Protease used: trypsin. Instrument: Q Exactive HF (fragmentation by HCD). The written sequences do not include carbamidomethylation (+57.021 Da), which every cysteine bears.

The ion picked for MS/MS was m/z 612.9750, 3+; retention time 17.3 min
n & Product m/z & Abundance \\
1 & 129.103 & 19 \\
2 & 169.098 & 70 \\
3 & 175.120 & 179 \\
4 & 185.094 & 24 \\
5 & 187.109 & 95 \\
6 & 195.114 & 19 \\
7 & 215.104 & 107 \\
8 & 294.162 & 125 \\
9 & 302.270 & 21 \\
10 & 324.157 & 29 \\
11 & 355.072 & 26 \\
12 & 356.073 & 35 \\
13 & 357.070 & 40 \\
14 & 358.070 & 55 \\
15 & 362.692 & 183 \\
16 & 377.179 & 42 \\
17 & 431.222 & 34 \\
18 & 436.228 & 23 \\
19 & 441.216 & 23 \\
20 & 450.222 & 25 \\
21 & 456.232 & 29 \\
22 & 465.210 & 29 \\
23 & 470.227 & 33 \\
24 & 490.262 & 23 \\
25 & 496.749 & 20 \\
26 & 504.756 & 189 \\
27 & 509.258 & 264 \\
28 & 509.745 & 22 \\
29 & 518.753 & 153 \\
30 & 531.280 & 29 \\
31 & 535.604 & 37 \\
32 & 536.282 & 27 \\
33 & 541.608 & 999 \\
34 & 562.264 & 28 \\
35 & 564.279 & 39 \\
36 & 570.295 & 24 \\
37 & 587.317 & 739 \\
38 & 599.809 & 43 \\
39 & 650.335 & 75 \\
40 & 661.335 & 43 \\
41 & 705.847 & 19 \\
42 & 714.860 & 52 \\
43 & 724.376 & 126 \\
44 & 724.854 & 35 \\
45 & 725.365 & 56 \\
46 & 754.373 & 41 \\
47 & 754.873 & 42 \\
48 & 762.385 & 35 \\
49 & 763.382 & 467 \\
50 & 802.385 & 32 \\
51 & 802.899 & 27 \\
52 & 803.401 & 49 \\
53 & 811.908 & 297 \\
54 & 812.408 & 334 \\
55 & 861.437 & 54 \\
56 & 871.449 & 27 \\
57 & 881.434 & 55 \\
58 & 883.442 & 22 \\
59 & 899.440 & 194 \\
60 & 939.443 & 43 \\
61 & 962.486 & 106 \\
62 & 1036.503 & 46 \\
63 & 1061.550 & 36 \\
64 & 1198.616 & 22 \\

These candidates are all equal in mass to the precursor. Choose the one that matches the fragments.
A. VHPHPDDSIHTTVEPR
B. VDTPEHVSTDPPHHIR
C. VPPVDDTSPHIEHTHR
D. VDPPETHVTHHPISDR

Answer: D
b and y ions with a match: 1 for A, 5 for B, 2 for C and 19 for D.

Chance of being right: 99%
Assigned peaks:
175.120: y1
187.109: a2
195.114: int. PP
215.104: b2
294.162: y5(2+)
324.157: int. PPE
362.692: y6(2+)
377.179: y3
431.222: y7(2+)
465.210: int. PETH
490.262: y4
509.258: y13(3+)
531.280: y9(2+)
541.608: y14(3+)
562.264: int. PPETH
564.279: int. PETHV
570.295: y5-NH3
587.317: y5
599.809: y10(2+)
650.335: y11(2+)
661.335: int. PPETHV
705.847: y12-H2O(2+)
714.860: y12(2+)
724.376: y6
754.373: y13-H2O(2+)
754.873: y13-NH3(2+)
763.382: y13(2+)
802.899: y14-H2O(2+)
803.401: y14-NH3(2+)
811.908: y14(2+)
812.408: y14(2+)+i
861.437: y7
962.486: y8
1061.550: y9
1198.616: y10